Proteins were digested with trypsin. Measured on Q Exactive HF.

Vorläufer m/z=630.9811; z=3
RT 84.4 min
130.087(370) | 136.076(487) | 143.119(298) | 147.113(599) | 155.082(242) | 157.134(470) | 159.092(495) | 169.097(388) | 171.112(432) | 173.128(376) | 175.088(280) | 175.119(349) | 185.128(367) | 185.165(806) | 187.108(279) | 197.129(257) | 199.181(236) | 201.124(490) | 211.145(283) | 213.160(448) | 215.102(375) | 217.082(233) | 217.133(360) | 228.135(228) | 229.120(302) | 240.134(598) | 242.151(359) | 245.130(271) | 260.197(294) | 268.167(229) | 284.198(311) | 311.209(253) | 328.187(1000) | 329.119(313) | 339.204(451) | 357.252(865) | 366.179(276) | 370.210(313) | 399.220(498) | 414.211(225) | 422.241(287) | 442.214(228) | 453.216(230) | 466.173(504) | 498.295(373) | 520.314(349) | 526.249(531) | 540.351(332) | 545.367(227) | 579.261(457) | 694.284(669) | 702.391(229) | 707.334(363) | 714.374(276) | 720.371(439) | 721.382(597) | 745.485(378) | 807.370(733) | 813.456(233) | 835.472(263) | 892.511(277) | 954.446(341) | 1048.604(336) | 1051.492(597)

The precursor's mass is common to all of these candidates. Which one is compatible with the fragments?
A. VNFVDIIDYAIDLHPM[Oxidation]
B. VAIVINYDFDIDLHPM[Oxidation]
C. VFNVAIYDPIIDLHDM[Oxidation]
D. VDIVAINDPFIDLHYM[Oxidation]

Chosen: D (VDIVAINDPFIDLHYM[Oxidation]). Matching the b and y ions to the spectrum gives 0 for A, 2 for B, 0 for C and 11 for D.

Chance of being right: 95%
Marked peaks: 136.076 imm Y, 187.108 a2, 215.102 b2, 284.198 IVA internal, 328.187 b3, 329.119 y2, 366.179 DLH internal, 414.211 LHY internal, 466.173 y3, 498.295 b5, 526.249 y8^2, 579.261 y4, 694.284 y5, 807.370 y6, 954.446 y7, 1051.492 y8